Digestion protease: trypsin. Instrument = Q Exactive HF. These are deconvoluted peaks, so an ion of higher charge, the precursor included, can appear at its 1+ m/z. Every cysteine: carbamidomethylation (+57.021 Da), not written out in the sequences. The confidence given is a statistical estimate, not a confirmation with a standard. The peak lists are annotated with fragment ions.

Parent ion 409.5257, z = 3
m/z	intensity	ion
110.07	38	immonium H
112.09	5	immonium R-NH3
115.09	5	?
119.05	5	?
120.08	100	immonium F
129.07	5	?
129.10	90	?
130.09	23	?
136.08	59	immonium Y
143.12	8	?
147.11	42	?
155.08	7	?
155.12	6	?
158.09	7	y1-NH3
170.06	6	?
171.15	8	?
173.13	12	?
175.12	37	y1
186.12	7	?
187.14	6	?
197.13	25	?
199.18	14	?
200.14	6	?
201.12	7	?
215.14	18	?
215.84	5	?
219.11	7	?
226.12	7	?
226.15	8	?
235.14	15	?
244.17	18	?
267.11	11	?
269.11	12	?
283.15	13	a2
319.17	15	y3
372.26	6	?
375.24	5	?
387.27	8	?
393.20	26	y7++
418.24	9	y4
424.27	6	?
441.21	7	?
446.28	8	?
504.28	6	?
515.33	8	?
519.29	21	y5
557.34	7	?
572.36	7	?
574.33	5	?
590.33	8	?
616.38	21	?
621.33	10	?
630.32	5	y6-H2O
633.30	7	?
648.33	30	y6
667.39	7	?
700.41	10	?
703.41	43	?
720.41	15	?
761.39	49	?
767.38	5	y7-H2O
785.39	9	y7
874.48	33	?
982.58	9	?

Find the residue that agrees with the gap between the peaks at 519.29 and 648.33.
Gap of 129.04 observed, consistent with residue mass 129.04 for glutamate (E).

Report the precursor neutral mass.
Subtract 1.00728 from the m/z and multiply the result by 3: 1225.555 Da.

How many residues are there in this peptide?
A total of 10 residues.

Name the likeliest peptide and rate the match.
1. FYMHETVSGR 0.99